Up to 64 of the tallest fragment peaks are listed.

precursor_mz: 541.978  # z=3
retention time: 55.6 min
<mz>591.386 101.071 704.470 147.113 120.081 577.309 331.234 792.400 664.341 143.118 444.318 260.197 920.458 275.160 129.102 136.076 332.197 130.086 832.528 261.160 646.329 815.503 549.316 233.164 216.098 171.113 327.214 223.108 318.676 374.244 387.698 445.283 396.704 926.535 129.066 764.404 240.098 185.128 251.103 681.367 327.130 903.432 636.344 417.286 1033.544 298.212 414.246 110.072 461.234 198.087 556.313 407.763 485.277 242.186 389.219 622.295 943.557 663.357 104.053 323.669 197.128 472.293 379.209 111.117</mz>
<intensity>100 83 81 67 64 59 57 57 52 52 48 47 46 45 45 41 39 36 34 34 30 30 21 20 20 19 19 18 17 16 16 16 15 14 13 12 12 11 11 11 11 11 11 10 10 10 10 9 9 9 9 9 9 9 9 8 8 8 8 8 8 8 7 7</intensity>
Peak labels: 147.11 y1 +K; 260.20 y2 +L; 331.23 y3 +A; 444.32 y4 +L; 591.39 y5 +F; 704.47 y6 +L; 832.53 y7 +Q; 485.28 y12+++; 171.11 b2 +AV; 327.21 b3 +R; 414.25 b4 +S; 577.31 b5 +Y; 664.34 b6 +S; 792.40 b7 +Q; 396.70 b7++; 920.46 b8 +Q; 1033.54 b9 +L; 129.10 y1-H2O; 130.09 y1-NH3; 242.19 y2-H2O; 815.50 y7-NH3; 943.56 y8-NH3; 646.33 b6-H2O; 323.67 b6-H2O++; 387.70 b7-H2O++; 903.43 b8-NH3; 143.12 a2; 549.32 a5; 636.34 a6; 764.40 a7; 185.13 int. LA; 198.09 int. SQ-H2O; 216.10 int. SQ; 223.11 int. SY-CO; 233.16 int. LF-CO; 251.10 int. SY; 261.16 int. LF; 298.21 int. LAL; 332.20 int. FLA; 374.24 int. LFL; 389.22 int. QLF; 445.28 int. LFLA; 101.07 Q immonium; 120.08 F immonium; 136.08 Y immonium
Peptide matches:
- AVRSYSQQLFLALK	firm, 99%
Mods: none
Formula: C75H122N20O20
Theoretical neutral mass: 1622.9144 Da
Matched intensity: 86%
Bonds covered: 12 of 13
Source protein: Serine/threonine-protein kinase PRP4 homolog (PRP4K, Q13523)
Organism: Homo sapiens
Observed mass: 1622.912 Da
Order not shown by the fragments: A1-V2

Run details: The sample is from Homo sapiens. The study develops a proteomic method to map SUMO2 modification sites on a proteome-wide scale. Human cells expressing 6His-tagged SUMO2 with a T90K mutation were used; SUMO2-conjugated proteins were purified and digested, and diGly-lysine remnant peptides were immunoprecipitated and analysed by LC-MS/MS, with heat shock among the conditions. Ions fragmented via HCD.